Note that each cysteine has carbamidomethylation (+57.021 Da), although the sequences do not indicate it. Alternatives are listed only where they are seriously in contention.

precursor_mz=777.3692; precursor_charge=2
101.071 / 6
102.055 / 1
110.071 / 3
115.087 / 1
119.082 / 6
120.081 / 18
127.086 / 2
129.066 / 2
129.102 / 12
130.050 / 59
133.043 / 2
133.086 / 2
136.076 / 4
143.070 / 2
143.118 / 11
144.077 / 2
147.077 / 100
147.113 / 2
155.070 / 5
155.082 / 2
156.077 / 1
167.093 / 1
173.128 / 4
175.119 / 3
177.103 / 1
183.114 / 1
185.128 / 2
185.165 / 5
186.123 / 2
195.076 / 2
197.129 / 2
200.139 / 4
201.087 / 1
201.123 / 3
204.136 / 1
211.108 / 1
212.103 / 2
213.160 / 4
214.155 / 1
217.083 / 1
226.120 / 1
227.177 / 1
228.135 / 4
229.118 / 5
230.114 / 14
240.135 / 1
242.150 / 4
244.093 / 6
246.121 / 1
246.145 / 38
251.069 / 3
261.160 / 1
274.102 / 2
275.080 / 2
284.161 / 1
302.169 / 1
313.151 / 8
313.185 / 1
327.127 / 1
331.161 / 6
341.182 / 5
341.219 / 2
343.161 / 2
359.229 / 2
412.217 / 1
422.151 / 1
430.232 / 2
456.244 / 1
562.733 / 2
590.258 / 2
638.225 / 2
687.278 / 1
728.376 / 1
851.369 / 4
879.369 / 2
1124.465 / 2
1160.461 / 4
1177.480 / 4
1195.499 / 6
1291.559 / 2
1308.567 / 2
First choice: TQTVCNFTDGALVQ, 99%
PTMs: only the fixed ones | Chemical formula: C65H104N18O24S | Error: +3.0 ppm | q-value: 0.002 | Measured neutral mass: 1552.724 Da | Residues the ladder does not order: T1-Q2, N6-F7, T8-G10
Labelled peaks:
147.08 y1
246.15 y2
359.23 y3
230.11 b2
331.16 b3
430.23 b4
590.26 b5
851.37 b7
1124.47 b10
1195.50 b11
1308.57 b12
129.07 y1-H2O
130.05 y1-NH3
228.14 y2-H2O
229.12 y2-NH3
341.22 y3-H2O
212.10 b2-H2O
313.15 b3-H2O
412.22 b4-H2O
687.28 b6-NH3
1177.48 b11-H2O
1291.56 b12-NH3
173.13 TV-CO internal
183.11 TV-H2O internal
185.13 AL internal
185.17 LV-CO internal
201.12 TV internal
213.16 LV internal
217.08 TD internal
242.15 GAL internal
244.09 DGA internal
274.10 TDG internal
275.08 CN internal
422.15 CNF internal
101.07 immonium Q
120.08 immonium F
133.04 immonium C(cam)

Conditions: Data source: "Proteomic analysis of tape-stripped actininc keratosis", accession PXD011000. The biological material was derived from Homo sapiens. Sample details: material: skin stratum corneum (tape strip); clinical group: actinic keratosis lesion. Digest: trypsin. How were the spectra acquired? On Q Exactive, using HCD.